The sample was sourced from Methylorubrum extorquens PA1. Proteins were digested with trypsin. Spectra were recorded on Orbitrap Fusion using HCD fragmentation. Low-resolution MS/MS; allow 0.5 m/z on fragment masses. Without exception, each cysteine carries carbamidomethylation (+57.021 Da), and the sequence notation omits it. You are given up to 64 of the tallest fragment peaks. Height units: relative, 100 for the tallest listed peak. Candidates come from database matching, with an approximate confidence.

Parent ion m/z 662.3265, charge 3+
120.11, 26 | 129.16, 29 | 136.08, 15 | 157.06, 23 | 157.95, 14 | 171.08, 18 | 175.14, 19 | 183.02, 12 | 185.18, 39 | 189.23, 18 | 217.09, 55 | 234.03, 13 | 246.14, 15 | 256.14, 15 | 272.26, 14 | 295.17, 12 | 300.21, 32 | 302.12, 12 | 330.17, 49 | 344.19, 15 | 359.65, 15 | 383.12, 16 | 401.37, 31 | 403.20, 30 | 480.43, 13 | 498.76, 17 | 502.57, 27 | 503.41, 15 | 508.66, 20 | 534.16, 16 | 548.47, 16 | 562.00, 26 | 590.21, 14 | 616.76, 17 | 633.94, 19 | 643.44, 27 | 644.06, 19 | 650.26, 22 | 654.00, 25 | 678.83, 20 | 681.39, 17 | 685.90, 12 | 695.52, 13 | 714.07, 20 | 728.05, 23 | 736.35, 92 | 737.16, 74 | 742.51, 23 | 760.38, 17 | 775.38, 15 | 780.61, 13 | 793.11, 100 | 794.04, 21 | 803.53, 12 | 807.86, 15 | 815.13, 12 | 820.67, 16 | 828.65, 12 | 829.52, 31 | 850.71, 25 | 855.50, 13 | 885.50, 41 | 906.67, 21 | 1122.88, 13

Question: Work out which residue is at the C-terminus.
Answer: R, that is, arginine.

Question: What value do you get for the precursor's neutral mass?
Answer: Mass (neutral) 1983.958 Da, computed as (m/z − 1.00728) × 3.

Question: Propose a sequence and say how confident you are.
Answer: TDLAIDAYSEFEKVMPR
Probability correct: 0.99
Runners-up: none

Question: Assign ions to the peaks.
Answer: 120.11 imm(F), 136.08 imm(Y), 175.14 y1, 189.23 a2, 217.09 b2, 272.26 y2, 330.17 b3, 401.37 b4, 403.20 y3, 562.00 y9++, 643.44 y10++, 736.35 y12++, 742.51 b13++ or y6-NH3, 793.11 y13++, 828.65 y14++, 906.67 y7

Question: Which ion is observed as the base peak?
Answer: The ion at m/z 793.11 is y13++, corresponding to the last 13 residues (IDAYSEFEKVMPR), charge 2+.

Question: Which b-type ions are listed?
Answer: b2, b3 and b4.

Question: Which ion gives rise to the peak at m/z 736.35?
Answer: The m/z 736.35 peak is y12++, meaning the last 12 residues (DAYSEFEKVMPR), charge 2+.

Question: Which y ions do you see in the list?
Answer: y1, y2, y3, y7, y9, y10, y12, y13 and y14.